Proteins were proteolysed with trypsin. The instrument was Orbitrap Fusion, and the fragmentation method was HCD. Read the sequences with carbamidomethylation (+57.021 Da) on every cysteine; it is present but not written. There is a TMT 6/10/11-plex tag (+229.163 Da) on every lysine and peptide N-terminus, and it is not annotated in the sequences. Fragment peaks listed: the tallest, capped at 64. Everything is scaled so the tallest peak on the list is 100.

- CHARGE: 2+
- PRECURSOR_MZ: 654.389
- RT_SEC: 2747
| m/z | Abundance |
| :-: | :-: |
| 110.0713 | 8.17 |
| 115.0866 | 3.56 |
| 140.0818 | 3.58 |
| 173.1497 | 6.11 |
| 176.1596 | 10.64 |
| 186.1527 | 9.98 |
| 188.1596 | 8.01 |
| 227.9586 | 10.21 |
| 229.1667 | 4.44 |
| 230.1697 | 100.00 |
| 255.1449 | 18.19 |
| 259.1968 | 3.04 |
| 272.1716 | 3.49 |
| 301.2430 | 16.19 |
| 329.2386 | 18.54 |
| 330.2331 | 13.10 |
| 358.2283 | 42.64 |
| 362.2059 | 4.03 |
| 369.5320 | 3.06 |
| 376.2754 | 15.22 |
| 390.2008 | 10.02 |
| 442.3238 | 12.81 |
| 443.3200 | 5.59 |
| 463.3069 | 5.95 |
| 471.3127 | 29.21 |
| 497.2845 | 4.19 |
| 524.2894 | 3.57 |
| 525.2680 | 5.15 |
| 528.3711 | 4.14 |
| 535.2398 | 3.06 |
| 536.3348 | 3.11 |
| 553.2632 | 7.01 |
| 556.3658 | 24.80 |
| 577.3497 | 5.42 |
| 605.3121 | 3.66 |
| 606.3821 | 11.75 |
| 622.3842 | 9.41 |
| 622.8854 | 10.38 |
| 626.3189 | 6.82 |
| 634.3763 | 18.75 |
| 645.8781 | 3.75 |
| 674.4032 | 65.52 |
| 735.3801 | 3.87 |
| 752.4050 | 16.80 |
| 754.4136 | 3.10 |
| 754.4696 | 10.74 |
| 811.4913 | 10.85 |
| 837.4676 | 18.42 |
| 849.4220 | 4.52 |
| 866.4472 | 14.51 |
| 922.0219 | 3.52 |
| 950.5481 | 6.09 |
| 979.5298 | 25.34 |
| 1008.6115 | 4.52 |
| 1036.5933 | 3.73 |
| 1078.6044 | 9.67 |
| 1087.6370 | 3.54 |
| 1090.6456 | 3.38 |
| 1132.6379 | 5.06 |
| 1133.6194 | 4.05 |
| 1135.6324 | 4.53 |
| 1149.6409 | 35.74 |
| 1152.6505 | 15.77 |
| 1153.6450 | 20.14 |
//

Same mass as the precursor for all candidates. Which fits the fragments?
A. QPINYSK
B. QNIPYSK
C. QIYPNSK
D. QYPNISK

Best fit: C

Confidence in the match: probable
Peak labels: y1 (376.28), y2 (463.31), y3 (577.35), y4 (674.40), y5 (837.47), y6 (950.55), b1 (358.23), b2 (471.31), b3 (634.38), a1 (330.23), a2 (443.32), a3 (606.38), precursor-NH3++ (645.88), tag ion (230.17)